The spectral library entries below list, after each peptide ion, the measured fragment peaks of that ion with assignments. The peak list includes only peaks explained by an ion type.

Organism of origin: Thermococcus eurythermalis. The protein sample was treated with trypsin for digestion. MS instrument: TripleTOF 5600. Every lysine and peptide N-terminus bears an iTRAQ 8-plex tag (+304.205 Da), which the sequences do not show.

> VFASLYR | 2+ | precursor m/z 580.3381
136.07 22 imm Y
158.09 8 y1-NH3
175.12 18 y1
321.15 12 y2-NH3
338.18 7 y2
404.28 26 b1
434.25 7 y3-NH3
523.35 6 a2
538.29 6 y4
551.35 10 b2
622.38 6 b3
709.41 10 b4
756.41 24 y6
1159.67 100 precursor
Match confidence: 0.99

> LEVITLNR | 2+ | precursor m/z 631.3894
175.12 14 y1
272.14 8 y2-NH3
390.30 4 a1
418.29 16 b1
503.28 4 y4
547.33 12 b2
616.38 6 y5
646.40 9 b3
715.45 12 y6
759.48 6 b4
826.49 6 y7-H2O
842.52 5 b5-H2O
844.48 16 y7
1261.77 100 precursor
Match confidence: 0.99